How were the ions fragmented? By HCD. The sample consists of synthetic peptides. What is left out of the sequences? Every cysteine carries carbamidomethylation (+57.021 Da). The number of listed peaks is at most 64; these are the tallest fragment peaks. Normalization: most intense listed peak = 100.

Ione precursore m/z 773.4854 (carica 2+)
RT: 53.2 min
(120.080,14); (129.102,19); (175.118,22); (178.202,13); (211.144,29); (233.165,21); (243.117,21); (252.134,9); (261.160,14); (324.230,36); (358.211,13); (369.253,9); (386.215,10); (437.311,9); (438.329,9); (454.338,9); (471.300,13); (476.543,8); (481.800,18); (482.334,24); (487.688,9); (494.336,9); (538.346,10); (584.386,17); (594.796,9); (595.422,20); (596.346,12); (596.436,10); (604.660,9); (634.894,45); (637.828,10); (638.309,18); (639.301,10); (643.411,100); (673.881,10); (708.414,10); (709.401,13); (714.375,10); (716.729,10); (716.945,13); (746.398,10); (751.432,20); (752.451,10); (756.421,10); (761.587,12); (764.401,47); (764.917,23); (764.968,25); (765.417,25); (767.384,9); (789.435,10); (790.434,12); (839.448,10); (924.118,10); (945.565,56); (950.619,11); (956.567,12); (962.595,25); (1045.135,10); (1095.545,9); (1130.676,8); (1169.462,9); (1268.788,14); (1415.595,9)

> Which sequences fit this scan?
1) LFPLLPLRPLGPGR: 99%

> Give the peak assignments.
{"643.411": "y12^2", "945.565": "y9-17", "634.894": "y12-17^2", "324.230": "int. PLL", "211.144": "int. PL", "962.595": "y9", "764.968": "p-17^2", "175.118": "y1", "233.165": "a2", "481.800": "y9^2", "584.386": "b5", "120.080": "immonium F", "261.160": "b2", "1268.788": "y12-17", "358.211": "b3", "716.945": "y13^2", "471.300": "b4", "596.346": "y6", "950.619": "b8", "386.215": "y4", "752.451": "y7", "538.346": "y10^2", "437.311": "int. LLPL"}

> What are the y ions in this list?
y1, y4, y6, y7, y9, y10, y12 and y13.

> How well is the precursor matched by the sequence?
Error in ppm: +0.5 (calculated m/z 773.4850).